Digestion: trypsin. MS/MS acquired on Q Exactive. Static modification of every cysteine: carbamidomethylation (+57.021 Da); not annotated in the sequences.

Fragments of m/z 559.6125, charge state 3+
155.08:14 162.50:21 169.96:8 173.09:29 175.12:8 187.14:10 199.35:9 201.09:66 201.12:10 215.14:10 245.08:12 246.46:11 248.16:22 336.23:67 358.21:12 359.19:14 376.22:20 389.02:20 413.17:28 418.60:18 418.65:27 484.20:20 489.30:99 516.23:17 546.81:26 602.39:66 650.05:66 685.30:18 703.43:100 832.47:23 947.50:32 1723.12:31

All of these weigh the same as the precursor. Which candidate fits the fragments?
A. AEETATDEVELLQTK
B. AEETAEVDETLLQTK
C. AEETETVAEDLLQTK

B. Ion types: b and y; matched: 5 for A, 7 for B and 5 for C.

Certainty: high, 99%
Fragment assignments:
173.09 → a2
187.14 → TL-CO internal
201.09 → b2
215.14 → TL internal
245.08 → DE internal
248.16 → y2
358.21 → y3-H2O
359.19 → y3-NH3
376.22 → y3
413.17 → b4-H2O
489.30 → y4
602.39 → y5
703.43 → y6
947.50 → y8